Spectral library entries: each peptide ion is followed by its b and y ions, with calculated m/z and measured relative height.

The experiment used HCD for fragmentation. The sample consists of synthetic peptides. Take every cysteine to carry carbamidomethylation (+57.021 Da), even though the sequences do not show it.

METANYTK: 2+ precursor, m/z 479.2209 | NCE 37
mz:147.113; ab:900; assignment:y1+
mz:248.160; ab:1000; assignment:y2+
mz:261.090; ab:710; assignment:b2+
mz:362.138; ab:170; assignment:b3+
mz:411.224; ab:610; assignment:y3+
mz:433.175; ab:160; assignment:b4+
mz:525.267; ab:500; assignment:y4+
mz:596.304; ab:410; assignment:y5+
mz:697.352; ab:1000; assignment:y6+
mz:826.394; ab:400; assignment:y7+

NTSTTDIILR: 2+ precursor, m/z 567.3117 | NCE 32
mz:175.119; ab:140; assignment:y1+
mz:216.098; ab:480; assignment:b2+
mz:288.203; ab:90; assignment:y2+
mz:303.130; ab:20; assignment:b3+
mz:401.287; ab:150; assignment:y3+
mz:514.371; ab:270; assignment:y4+
mz:629.398; ab:240; assignment:y5+
mz:730.446; ab:370; assignment:y6+
mz:831.493; ab:500; assignment:y7+
mz:918.525; ab:1000; assignment:y8+
mz:1019.573; ab:50; assignment:y9+

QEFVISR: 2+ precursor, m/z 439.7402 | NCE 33
mz:175.119; ab:460; assignment:y1+
mz:237.655; ab:20; assignment:y4++
mz:258.108; ab:70; assignment:b2+
mz:262.151; ab:430; assignment:y2+
mz:375.235; ab:1000; assignment:y3+
mz:405.177; ab:30; assignment:b3+
mz:474.303; ab:570; assignment:y4+
mz:621.372; ab:860; assignment:y5+
mz:750.414; ab:130; assignment:y6+

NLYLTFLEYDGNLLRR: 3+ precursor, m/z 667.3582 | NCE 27
mz:175.119; ab:11; assignment:y1+
mz:228.134; ab:189; assignment:b2+
mz:364.730; ab:32; assignment:y6++
mz:391.198; ab:168; assignment:b3+
mz:503.775; ab:21; assignment:y8++
mz:504.282; ab:21; assignment:b4+
mz:568.296; ab:32; assignment:y9++
mz:624.838; ab:53; assignment:y10++
mz:698.373; ab:126; assignment:y11++
mz:728.453; ab:53; assignment:y6+
mz:748.896; ab:358; assignment:y12++
mz:805.438; ab:484; assignment:y13++
mz:886.970; ab:1000; assignment:y14++
mz:943.512; ab:21; assignment:y15++

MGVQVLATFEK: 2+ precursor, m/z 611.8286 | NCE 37
mz:147.113; ab:200; assignment:y1+
mz:189.069; ab:1000; assignment:b2+
mz:276.155; ab:260; assignment:y2+
mz:288.138; ab:370; assignment:b3+
mz:416.196; ab:160; assignment:b4+
mz:423.224; ab:420; assignment:y3+
mz:515.265; ab:40; assignment:b5+
mz:524.271; ab:500; assignment:y4+
mz:595.309; ab:510; assignment:y5+
mz:708.393; ab:640; assignment:y6+
mz:807.461; ab:430; assignment:y7+
mz:935.520; ab:200; assignment:y8+
mz:1034.588; ab:30; assignment:y9+
mz:1091.609; ab:110; assignment:y10+

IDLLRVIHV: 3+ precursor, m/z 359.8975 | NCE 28
mz:118.086; ab:50; assignment:y1+
mz:229.118; ab:100; assignment:b2+
mz:255.145; ab:370; assignment:y2+
mz:368.229; ab:30; assignment:y3+
mz:368.745; ab:40; assignment:y6++
mz:425.287; ab:270; assignment:y7++
mz:467.298; ab:20; assignment:y4+
mz:482.801; ab:750; assignment:y8++
mz:623.399; ab:50; assignment:y5+
mz:710.456; ab:1000; assignment:b6+
mz:736.483; ab:110; assignment:y6+
mz:823.540; ab:20; assignment:b7+

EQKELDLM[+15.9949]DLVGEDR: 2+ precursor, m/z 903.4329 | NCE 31
mz:175.119; ab:397; assignment:y1+
mz:258.108; ab:315; assignment:b2+
mz:290.146; ab:411; assignment:y2+
mz:386.203; ab:96; assignment:b3+
mz:419.188; ab:82; assignment:y3+
mz:476.210; ab:1000; assignment:y4+
mz:515.246; ab:438; assignment:b4+
mz:575.278; ab:397; assignment:y5+
mz:628.330; ab:205; assignment:b5+
mz:688.362; ab:616; assignment:y6+
mz:774.882; ab:616; assignment:y13++
mz:803.389; ab:425; assignment:y7+
mz:838.912; ab:82; assignment:y14++
mz:856.441; ab:55; assignment:b7+
mz:950.425; ab:301; assignment:y8+
mz:1063.509; ab:452; assignment:y9+
mz:1118.503; ab:55; assignment:b9+
mz:1178.536; ab:548; assignment:y10+
mz:1231.588; ab:27; assignment:b10+
mz:1291.620; ab:521; assignment:y11+
mz:1330.656; ab:41; assignment:b11+
mz:1420.662; ab:384; assignment:y12+
mz:1516.720; ab:14; assignment:b13+
mz:1548.757; ab:137; assignment:y13+

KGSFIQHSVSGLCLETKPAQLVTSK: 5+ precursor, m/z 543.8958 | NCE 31
mz:147.113; ab:130; assignment:y1+
mz:186.124; ab:40; assignment:b2+
mz:217.634; ab:20; assignment:y4++
mz:234.145; ab:160; assignment:y2+
mz:335.193; ab:280; assignment:y3+
mz:358.217; ab:10; assignment:y10+++
mz:399.716; ab:60; assignment:b7++
mz:420.224; ab:30; assignment:b4+
mz:422.250; ab:80; assignment:y8++
mz:443.233; ab:210; assignment:b8++
mz:486.298; ab:80; assignment:y9++
mz:492.269; ab:80; assignment:y13+++
mz:492.767; ab:140; assignment:b9++
mz:529.964; ab:10; assignment:y14+++
mz:533.308; ab:50; assignment:b5+
mz:536.283; ab:120; assignment:b10++
mz:536.822; ab:150; assignment:y10++
mz:564.793; ab:1000; assignment:b11++
mz:601.343; ab:230; assignment:y11++
mz:621.336; ab:570; assignment:b12++
mz:657.885; ab:400; assignment:y12++
mz:661.367; ab:60; assignment:b6+
mz:701.351; ab:190; assignment:b13++
mz:737.900; ab:160; assignment:y13++
mz:746.441; ab:40; assignment:y7+
mz:757.893; ab:40; assignment:b14++
mz:794.442; ab:10; assignment:y14++
mz:798.426; ab:50; assignment:b7+
mz:822.414; ab:30; assignment:b15++
mz:843.493; ab:660; assignment:y8+
mz:872.938; ab:10; assignment:b16++
mz:885.458; ab:30; assignment:b8+
mz:971.588; ab:40; assignment:y9+
mz:984.526; ab:30; assignment:b9+
mz:985.512; ab:20; assignment:b18++
mz:1072.636; ab:40; assignment:y10+
mz:1128.580; ab:40; assignment:b11+
mz:1201.679; ab:20; assignment:y11+
mz:1241.664; ab:30; assignment:b12+

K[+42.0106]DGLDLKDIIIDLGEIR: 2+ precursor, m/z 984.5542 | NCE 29
mz:175.119; ab:370; assignment:y1+
mz:286.140; ab:440; assignment:b2+
mz:288.203; ab:300; assignment:y2+
mz:343.161; ab:280; assignment:b3+
mz:456.245; ab:60; assignment:b4+
mz:474.267; ab:260; assignment:y4+
mz:571.272; ab:550; assignment:b5+
mz:587.351; ab:890; assignment:y5+
mz:684.356; ab:130; assignment:b6+
mz:699.422; ab:150; assignment:y12++
mz:702.378; ab:400; assignment:y6+
mz:812.451; ab:60; assignment:b7+
mz:815.462; ab:420; assignment:y7+
mz:841.988; ab:790; assignment:y15++
mz:899.501; ab:220; assignment:y16++
mz:927.478; ab:180; assignment:b8+
mz:928.546; ab:640; assignment:y8+
mz:1040.562; ab:280; assignment:b9+
mz:1041.630; ab:500; assignment:y9+
mz:1153.646; ab:80; assignment:b10+
mz:1156.657; ab:1000; assignment:y10+
mz:1266.730; ab:160; assignment:b11+
mz:1284.752; ab:620; assignment:y11+
mz:1381.757; ab:220; assignment:b12+
mz:1397.836; ab:420; assignment:y12+
mz:1494.841; ab:60; assignment:b13+
mz:1512.863; ab:270; assignment:y13+

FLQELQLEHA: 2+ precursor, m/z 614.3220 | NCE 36
mz:227.114; ab:1000; assignment:y2+
mz:261.160; ab:220; assignment:b2+
mz:356.156; ab:310; assignment:y3+
mz:389.218; ab:130; assignment:b3+
mz:469.241; ab:340; assignment:y4+
mz:518.261; ab:50; assignment:b4+
mz:597.299; ab:170; assignment:y5+
mz:631.345; ab:20; assignment:b5+
mz:710.383; ab:280; assignment:y6+
mz:839.426; ab:290; assignment:y7+
mz:967.484; ab:170; assignment:y8+
mz:1080.568; ab:30; assignment:y9+

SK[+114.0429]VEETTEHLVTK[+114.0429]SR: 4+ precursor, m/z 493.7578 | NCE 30
mz:175.119; ab:100; assignment:y1+
mz:262.151; ab:280; assignment:y2+
mz:279.648; ab:50; assignment:b4++
mz:303.172; ab:110; assignment:y4++
mz:330.177; ab:550; assignment:b2+
mz:352.706; ab:40; assignment:y5++
mz:429.246; ab:540; assignment:b3+
mz:472.248; ab:30; assignment:y11+++
mz:477.778; ab:540; assignment:y7++
mz:504.289; ab:270; assignment:y3+
mz:542.299; ab:190; assignment:y8++
mz:558.288; ab:300; assignment:b4+
mz:578.267; ab:130; assignment:b9++
mz:592.823; ab:660; assignment:y9++
mz:605.337; ab:790; assignment:y4+
mz:634.810; ab:140; assignment:b10++
mz:643.347; ab:1000; assignment:y10++
mz:684.344; ab:100; assignment:b11++
mz:687.331; ab:180; assignment:b5+
mz:704.405; ab:630; assignment:y5+
mz:707.868; ab:920; assignment:y11++
mz:734.868; ab:100; assignment:b12++
mz:772.389; ab:680; assignment:y12++
mz:817.489; ab:410; assignment:y6+
mz:821.923; ab:180; assignment:y13++
mz:954.548; ab:150; assignment:y7+
mz:1083.591; ab:30; assignment:y8+

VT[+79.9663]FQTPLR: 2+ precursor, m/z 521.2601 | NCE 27
mz:175.119; ab:110; assignment:y1+
mz:281.090; ab:250; assignment:b2+
mz:288.203; ab:20; assignment:y2+
mz:307.685; ab:70; assignment:y5++
mz:381.219; ab:120; assignment:y6++
mz:385.256; ab:620; assignment:y3+
mz:428.158; ab:20; assignment:b3+
mz:486.303; ab:1000; assignment:y4+
mz:556.217; ab:20; assignment:b4+
mz:614.362; ab:880; assignment:y5+
mz:761.430; ab:870; assignment:y6+
mz:942.444; ab:150; assignment:y7+